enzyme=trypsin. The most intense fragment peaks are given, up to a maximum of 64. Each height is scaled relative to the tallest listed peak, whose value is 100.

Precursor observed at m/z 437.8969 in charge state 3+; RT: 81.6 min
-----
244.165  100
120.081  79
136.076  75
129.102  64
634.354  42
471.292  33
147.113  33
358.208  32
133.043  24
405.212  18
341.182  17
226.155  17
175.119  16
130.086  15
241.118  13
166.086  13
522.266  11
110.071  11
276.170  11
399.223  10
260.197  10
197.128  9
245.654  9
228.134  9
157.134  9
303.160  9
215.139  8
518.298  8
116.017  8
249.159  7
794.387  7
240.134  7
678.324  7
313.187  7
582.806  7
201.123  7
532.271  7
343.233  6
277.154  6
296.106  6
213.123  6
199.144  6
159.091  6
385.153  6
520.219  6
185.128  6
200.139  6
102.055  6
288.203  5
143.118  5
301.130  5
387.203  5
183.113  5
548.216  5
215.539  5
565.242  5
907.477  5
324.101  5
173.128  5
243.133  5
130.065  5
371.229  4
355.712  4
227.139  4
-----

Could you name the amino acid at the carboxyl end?
Lysine, written K.

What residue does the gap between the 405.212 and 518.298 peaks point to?
Measured gap 113.086 versus residue mass 113.084: a match to leucine or isoleucine (L/I).

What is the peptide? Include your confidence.
FKELC(cam)YLNPK
Confidence in the match: firm

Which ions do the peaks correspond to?
imm E: 102.055
imm F: 120.081
y1-H2O+: 129.102
y1-NH3+: 130.086
imm C(cam): 133.043
imm Y: 136.076
y1+: 147.113
int. LN-CO: 200.139
int. EL-CO: 215.139
y2-H2O+: 226.155
y2-NH3+: 227.139
int. LN: 228.134
int. EL: 243.133
y2+: 244.165
int. YL-CO: 249.159
b2+: 276.170
int. YL: 277.154
int. C(cam)Y-CO: 296.106
y7+++: 303.160
int. C(cam)Y: 324.101
y3-NH3+: 341.182
y3+: 358.208
int. KEL: 371.229
b3-H2O+: 387.203
b3+: 405.212
y4+: 471.292
b4+: 518.298
y9++: 582.806
y5+: 634.354
b5+: 678.324
y6+: 794.387
y7+: 907.477